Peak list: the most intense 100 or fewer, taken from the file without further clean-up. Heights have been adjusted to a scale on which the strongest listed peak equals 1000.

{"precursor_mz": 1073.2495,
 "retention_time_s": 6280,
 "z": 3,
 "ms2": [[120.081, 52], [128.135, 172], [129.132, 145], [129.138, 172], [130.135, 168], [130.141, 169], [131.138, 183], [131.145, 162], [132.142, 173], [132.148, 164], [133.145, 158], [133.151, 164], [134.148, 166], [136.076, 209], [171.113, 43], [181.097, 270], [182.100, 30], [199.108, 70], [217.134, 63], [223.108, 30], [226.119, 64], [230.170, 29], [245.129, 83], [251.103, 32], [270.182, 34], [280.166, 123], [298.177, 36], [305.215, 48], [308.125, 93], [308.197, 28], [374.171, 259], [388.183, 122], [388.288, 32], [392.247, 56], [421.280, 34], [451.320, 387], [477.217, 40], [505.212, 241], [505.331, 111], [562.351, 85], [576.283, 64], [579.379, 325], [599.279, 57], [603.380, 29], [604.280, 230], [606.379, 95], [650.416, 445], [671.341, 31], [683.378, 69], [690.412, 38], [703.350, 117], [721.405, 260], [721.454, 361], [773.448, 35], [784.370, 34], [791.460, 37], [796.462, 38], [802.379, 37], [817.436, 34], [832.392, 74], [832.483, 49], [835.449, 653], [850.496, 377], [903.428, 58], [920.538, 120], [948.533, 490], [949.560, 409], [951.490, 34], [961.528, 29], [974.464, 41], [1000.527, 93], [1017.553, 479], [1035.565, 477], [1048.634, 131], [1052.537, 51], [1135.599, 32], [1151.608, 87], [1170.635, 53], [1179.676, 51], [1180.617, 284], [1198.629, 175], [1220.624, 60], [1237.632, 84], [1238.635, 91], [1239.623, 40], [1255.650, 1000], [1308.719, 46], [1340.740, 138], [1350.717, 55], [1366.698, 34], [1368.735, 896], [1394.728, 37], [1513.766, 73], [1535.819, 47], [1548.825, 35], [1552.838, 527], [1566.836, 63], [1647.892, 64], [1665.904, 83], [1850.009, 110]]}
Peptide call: [+304.2071]-SITDNISYGLPTVPFEMVVEAAQK[+304.2071] - confident, 99%
Matched intensity: 90%; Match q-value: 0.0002; Source protein: ABC-type oligopeptide transporter ABCB9 (Abcb9, Q9QYJ4); Residues: 591-614; Order not shown by the fragments: P11-T12, P14-F15
Interpreted peaks: immonium F (120.081), reporter (128.135), reporter (129.132), reporter (129.138), reporter (130.135), reporter (130.141), reporter (131.138), reporter (131.145), reporter (132.142), reporter (132.148), reporter (133.145), reporter (133.151), reporter (134.148), immonium Y (136.076), internal GL (171.113), internal PT-H2O (181.097), internal PT-H2O isotope (182.100), internal PT (199.108), internal PF-CO (217.134), internal SY-CO (223.108), internal PF (245.129), internal SY (251.103), internal PTV-H2O (280.166), internal PTV (298.177), intact tag (305.215), internal SYG (308.125), internal PFE (374.171), b1 (392.247), y1 (451.320), internal PFEM (505.212), b2 (505.331), y2-NH3 (562.351), y2 (579.379), internal PFEMV (604.280), b3 (606.379), y3 (650.416), internal PTVPFE (671.341), internal PFEMVV (703.350), b4 (721.405), y4 (721.454), b5-H2O (817.436), y5-H2O (832.483), b5 (835.449), y5 (850.496), a6 (920.538), b6 (948.533), y6 (949.560), b7-H2O (1017.553), b7 (1035.565), y7 (1048.634), y18^2 (1135.599), a8 (1170.635), y8 (1179.676), b8-H2O (1180.617), b8 (1198.629), b9-H2O (1237.632), b9-H2O isotope (1238.635), b9 (1255.650), y9 (1308.719), a10 (1340.740), b10-H2O (1350.717), b10 (1368.735), y11-NH3 (1535.819), b12-H2O (1548.825), y11 (1552.838), b12 (1566.836), b13-H2O (1647.892), b13 (1665.904), y14 (1850.009)

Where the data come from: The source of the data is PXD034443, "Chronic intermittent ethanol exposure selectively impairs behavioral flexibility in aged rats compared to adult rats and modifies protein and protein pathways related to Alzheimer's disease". This one is from Rattus norvegicus. Experimental condition: material: hippocampus; time: aged (70 weeks old at start); tmt mix: ethanol gavage and water gavage rats; fraction: 8. The digest was prepared with trypsin. Instrument for these spectra: Q Exactive HF.